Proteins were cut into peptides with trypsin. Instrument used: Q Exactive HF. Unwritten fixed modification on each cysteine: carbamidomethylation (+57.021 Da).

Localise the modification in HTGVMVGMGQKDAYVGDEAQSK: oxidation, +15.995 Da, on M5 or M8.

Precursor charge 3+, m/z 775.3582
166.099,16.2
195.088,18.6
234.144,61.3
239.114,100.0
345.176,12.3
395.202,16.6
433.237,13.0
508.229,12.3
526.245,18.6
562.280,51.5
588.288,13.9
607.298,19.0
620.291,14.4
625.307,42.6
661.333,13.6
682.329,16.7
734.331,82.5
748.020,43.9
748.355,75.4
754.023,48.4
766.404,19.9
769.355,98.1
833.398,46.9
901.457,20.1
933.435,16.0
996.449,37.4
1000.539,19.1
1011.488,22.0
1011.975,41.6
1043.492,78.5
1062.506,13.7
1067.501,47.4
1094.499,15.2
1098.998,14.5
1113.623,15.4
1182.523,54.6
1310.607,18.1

Modification at M8 explains b5+ at 526.245, b6+ at 625.307 and b7+ at 682.329; modification at M5 does not. The modification is located at M8, i.e. HTGVMVGM(ox)GQKDAYVGDEAQSK.

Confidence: 99%
Peak annotations: 239.114 [b2+], 769.355 [parent-H2O+++], 734.331 [y7+], 1043.492 [y20++], 748.355 [y14++], 234.144 [y2+], 1182.523 [y11+], 562.280 [y5+], 754.023 [parent-CH4SO+++], 1067.501 [y10+], 833.398 [y8+], 625.307 [b6+], 996.449 [y9+], 1011.488 [y20-CH4SO++], 607.298 [b6-H2O+], 526.245 [b5+], 1310.607 [y12+], 682.329 [b7+], 395.202 [b4+], 620.291 [b12-H2O++], 433.237 [y4+], 508.229 [b5-H2O+], 345.176 [y3-NH3+]